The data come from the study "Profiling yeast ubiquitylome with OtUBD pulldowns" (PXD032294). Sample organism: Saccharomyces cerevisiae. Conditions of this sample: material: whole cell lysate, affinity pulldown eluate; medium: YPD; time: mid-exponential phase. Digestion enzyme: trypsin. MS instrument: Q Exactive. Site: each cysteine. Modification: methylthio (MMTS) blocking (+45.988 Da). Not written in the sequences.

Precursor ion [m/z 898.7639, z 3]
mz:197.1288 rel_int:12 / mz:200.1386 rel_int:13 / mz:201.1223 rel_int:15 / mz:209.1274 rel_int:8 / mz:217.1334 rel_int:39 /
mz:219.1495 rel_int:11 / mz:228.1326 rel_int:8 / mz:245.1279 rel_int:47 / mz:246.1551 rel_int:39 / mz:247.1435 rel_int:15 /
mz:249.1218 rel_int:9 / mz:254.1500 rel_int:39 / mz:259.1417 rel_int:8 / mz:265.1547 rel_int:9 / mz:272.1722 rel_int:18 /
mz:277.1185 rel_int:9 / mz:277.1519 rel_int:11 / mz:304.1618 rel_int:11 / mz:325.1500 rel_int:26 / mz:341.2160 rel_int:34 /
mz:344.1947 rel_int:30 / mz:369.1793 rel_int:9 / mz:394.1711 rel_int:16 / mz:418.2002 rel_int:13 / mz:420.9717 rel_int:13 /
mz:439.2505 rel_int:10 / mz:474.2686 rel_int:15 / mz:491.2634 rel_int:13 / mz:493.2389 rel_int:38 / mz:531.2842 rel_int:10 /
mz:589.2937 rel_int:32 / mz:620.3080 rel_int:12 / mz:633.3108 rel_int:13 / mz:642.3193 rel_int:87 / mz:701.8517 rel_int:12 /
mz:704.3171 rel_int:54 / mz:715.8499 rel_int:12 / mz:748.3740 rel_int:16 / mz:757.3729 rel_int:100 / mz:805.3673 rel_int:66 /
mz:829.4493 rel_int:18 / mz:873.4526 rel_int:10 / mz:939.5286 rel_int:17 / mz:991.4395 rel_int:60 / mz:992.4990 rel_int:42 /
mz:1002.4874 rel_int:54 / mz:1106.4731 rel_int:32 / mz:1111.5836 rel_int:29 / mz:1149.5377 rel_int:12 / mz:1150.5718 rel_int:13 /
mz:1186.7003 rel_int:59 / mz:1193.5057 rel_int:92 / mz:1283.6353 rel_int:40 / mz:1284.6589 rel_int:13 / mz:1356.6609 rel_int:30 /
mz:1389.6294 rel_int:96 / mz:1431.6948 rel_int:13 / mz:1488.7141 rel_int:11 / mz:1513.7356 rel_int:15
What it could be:
* NLLYEVPYSQMSNYYNAIINER, strong
Theoretical neutral mass: 2693.2796 Da
Precursor error: -3.6 ppm
Share of listed intensity explained: 12%
Bonds covered: 9 of 21
Organism: Saccharomyces cerevisiae
Stretches of unproven order: N1-L2, Y4-E5, V6-P7, S9-M11, S12-I18, E21-R22
Annotated peaks: 304.16 -> y(2); 418.20 -> y(3); 531.28 -> y(4); 1356.66 -> y(11); 228.13 -> b(2); 341.22 -> b(3); 633.31 -> b(5); 829.45 -> b(7); 992.50 -> b(8); 200.14 -> a(2)